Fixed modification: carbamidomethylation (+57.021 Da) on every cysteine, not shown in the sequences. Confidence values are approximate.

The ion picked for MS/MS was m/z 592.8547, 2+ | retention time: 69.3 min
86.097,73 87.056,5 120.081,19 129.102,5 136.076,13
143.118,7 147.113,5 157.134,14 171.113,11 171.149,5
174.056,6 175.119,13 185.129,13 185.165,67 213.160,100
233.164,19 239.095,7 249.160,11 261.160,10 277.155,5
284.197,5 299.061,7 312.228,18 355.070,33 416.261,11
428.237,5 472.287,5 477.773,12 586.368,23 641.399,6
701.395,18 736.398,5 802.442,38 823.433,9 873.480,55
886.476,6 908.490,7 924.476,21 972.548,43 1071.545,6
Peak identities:
m/z 86.097: immonium L/I
m/z 143.118: int. VA-CO
m/z 157.134: int. IA-CO
m/z 171.113: int. VA
m/z 175.119: y1
m/z 185.129: int. IA
m/z 185.165: a2
m/z 213.160: b2
m/z 284.197: int. LVA
m/z 312.228: b3
m/z 416.261: y4
m/z 428.237: y9-H2O^2+
m/z 477.773: y10-H2O^2+
m/z 586.368: y6
m/z 701.395: y7
m/z 802.442: y8
m/z 873.480: y9
m/z 972.548: y10
Candidate: VLVATN(deam)GIAAVR (0.99)
Elemental formula: C52H93N15O16; Error: +2.0 ppm

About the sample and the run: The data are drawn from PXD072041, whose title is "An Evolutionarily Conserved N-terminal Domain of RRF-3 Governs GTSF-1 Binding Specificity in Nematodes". Species listed for the study: Caenorhabditis briggsae and Pristionchus pacificus. Experimental condition: material: whole animals (gravid adults); genotype: wild type; treatment: IgG control (rabbit IgG); time: adult; extract: immunoprecipitation. The protein sample was treated with trypsin for digestion. These are HCD spectra acquired on Q Exactive Plus.